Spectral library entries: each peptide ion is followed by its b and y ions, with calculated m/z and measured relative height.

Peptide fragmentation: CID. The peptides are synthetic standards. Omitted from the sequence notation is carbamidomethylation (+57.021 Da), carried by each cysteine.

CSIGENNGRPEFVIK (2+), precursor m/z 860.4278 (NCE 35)
832.325/100 b8
945.552/71 y8
530.301/66 y9++
732.429/45 y6
775.304/36 b7
787.375/35 b14++
988.427/35 b9
506.334/33 y4
736.896/32 y13++
1573.743/31 b14
587.322/29 y10++
473.279/27 y8++
1460.659/23 b13
730.833/23 b13++
1361.590/21 b12
780.412/21 y14++
680.354/19 y12++
1214.522/19 b11
681.299/19 b12++
260.197/14 y2
547.218/12 b5
543.243/11 b10++
1173.637/10 y10
1059.595/10 y9
888.530/8 y7
494.717/7 b9++
1085.479/7 b10
359.265/6 y3
418.175/6 b4
361.154/6 b3
661.261/6 b6
607.765/5 b11++
635.376/5 y5
1359.702/4 y12
1302.680/3 y11
1472.786/2 y13
248.070/1 b2

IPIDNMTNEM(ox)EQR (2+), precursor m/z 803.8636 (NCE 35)
747.322/100 y12++
785.386/55 b7
923.389/43 y7
1283.499/33 y10
1168.472/26 y9
822.341/18 y6
1396.583/16 y11
708.298/15 y5
1054.429/14 y8
579.255/13 y4
439.255/13 b4
684.339/10 b6
432.220/9 y3
303.178/8 y2
553.298/8 b5
1028.472/6 b9
1304.550/6 b11
698.795/5 y11++
324.228/5 b3
1432.608/4 b12
899.429/3 b8
1493.636/3 y12
1175.507/3 b10
642.253/2 y10++
584.740/1 y9++
462.198/1 y7++

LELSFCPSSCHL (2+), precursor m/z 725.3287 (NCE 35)
700.308/100 y6
860.339/75 y7
604.265/74 y10++
1094.439/50 y9
1007.407/39 y8
1207.523/21 y10
750.349/15 b6
243.134/14 b2
590.318/11 b5
516.224/9 y4
356.218/8 b3
659.781/8 b11++
504.207/7 y8++
603.255/6 y5
443.250/6 b4
668.787/5 y11++
934.434/4 b8
429.191/3 y3
547.723/2 y9++
269.161/2 y2
1021.466/1 b9
847.402/1 b7
1181.497/1 b10
430.673/1 y7++
1336.566/1 y11
1318.555/1 b11
350.658/1 y6++

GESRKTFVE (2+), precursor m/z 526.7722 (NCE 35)
433.740/100 y7++
453.246/76 b8++
806.416/18 b7
247.129/17 y2
430.204/16 b4
558.299/11 b5
659.347/10 b6
403.711/9 b7++
187.071/7 b2
905.484/5 b8
394.197/5 y3
390.224/5 y6++
495.245/4 y4
623.340/4 y5
866.473/4 y7
498.261/2 y8++
330.177/2 b6++
312.174/2 y5++
779.441/1 y6
274.103/1 b3
148.060/1 y1

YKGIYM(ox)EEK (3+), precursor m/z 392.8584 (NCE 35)
386.689/100 b6++
552.233/84 y4
507.252/82 y8++
358.152/76 y5++
276.620/70 y4++
405.198/34 y3
462.271/32 b4
443.205/24 y7++
715.297/24 y5
292.166/16 b2
313.171/14 b5++
625.334/14 b5
349.187/12 b3
147.113/12 y1
451.210/10 b7++
515.731/6 b8++
175.097/2 b3++
414.694/2 y6++
772.370/2 b6
231.639/2 b4++
885.402/2 y7
901.412/1 b7
203.103/1 y3++
828.381/1 y6

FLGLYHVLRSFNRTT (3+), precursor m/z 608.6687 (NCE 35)
782.423/100 y13++
697.370/63 y11++
838.965/13 y14++
261.160/13 b2
318.181/11 b3
753.912/9 y12++
550.324/4 b9++
725.358/4 y6
594.329/3 b5
731.388/3 b6
830.456/3 b7
852.970/3 b14++
431.265/3 b4
491.257/2 y4
319.666/2 y5++
667.374/1 b11++
638.326/1 y5
802.446/1 b13++
943.540/1 b8
724.396/1 b12++
472.274/1 b8++
377.214/1 y3
363.182/1 y6++
415.732/1 b7++
881.459/1 y7
366.197/1 b6++
221.113/1 y2
189.111/1 y3++
1099.641/1 b9
994.543/1 y8
246.132/1 y4++
1093.611/1 y9
1186.673/1 b10

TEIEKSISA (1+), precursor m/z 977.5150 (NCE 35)
801.435/100 b7
888.467/67 b8
688.351/58 b6
473.224/31 b4
601.319/28 b5
634.341/16 y6
747.425/16 y7
505.298/15 y5
344.182/5 b3
876.467/1 y8

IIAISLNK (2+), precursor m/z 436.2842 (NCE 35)
645.393/100 y6
227.175/47 b2
574.356/16 y5
461.272/14 y4
298.213/12 b3
411.297/6 b4
758.477/6 y7
374.240/2 y3
498.329/1 b5
261.156/1 y2
611.413/1 b6
379.742/1 y7++
725.456/1 b7
323.200/1 y6++
147.113/1 y1
287.682/1 y5++
231.140/1 y4++

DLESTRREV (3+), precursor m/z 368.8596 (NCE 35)
438.730/100 y7++
374.209/15 y6++
229.118/9 b2
330.693/5 y5++
429.725/4 b7++
495.272/3 y8++
202.119/2 y3++
494.246/2 b8++
445.193/1 b4
403.230/1 y3
280.169/1 y4++
118.086/1 y1
559.331/1 y4
247.129/1 y2
546.241/1 b5
660.379/1 y5
858.443/1 b7
747.411/1 y6
876.453/1 y7
702.342/1 b6